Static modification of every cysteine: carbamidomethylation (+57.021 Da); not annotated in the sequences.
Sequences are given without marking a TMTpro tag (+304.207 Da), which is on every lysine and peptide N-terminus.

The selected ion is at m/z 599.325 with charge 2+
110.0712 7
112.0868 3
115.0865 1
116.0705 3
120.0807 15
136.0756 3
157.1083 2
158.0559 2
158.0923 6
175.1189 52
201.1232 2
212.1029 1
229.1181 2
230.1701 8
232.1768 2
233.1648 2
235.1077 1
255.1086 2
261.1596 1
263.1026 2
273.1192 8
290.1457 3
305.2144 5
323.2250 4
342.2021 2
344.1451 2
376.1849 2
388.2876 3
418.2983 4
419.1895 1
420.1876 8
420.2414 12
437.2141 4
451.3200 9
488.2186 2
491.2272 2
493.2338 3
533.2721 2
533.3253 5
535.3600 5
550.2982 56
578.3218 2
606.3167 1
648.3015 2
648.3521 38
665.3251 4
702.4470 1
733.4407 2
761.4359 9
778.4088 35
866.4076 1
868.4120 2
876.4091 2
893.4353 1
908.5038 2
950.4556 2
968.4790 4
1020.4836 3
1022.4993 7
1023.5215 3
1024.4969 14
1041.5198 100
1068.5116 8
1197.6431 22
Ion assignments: 175.1189 -> y1+; 290.1457 -> y2+; 437.2141 -> y3+; 550.2982 -> y4+; 665.3251 -> y5+; 778.4088 -> y6+; 420.2414 -> b1+; 533.3253 -> b2+; 648.3521 -> b3+; 761.4359 -> b4+; 908.5038 -> b5+; 157.1083 -> y1-H2O+; 158.0923 -> y1-NH3+; 273.1192 -> y2-NH3+; 420.1876 -> y3-NH3+; 533.2721 -> y4-NH3+; 648.3015 -> y5-NH3+; 733.4407 -> a4+; 1197.6431 -> parent+; 201.1232 -> int(LD-CO); 229.1181 -> int(LD); 233.1648 -> int(IF-CO); 235.1077 -> int(FD-CO); 261.1596 -> int(IF); 263.1026 -> int(FD); 342.2021 -> int(LDI); 376.1849 -> int(DIF); 112.0868 -> Imm-R-NH3; 120.0807 -> Imm-F; 305.2144 -> intact tag
ID: DLDIFDR
Confidence: very high, 99%
Competing matches: n/a
Molecular formula: C47[13C]7H85N11[15N]2O17
Explained intensity: 59%
Cleavages seen: 6 of 6
Protein match: Malectin (Mlec, Q6ZQI3)
Taxon: Mus musculus
Precursor neutral mass: 1196.635 Da
Residues the ladder does not order: none

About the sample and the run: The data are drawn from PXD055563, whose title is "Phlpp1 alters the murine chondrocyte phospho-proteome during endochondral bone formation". Organism(s): Mus musculus. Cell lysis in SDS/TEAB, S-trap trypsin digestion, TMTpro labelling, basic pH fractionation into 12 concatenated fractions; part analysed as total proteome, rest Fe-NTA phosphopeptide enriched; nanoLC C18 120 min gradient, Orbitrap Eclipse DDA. Sample conditions: material: chondrocytes; extract: total protein (unenriched); fraction: 08. The digesting enzyme was trypsin.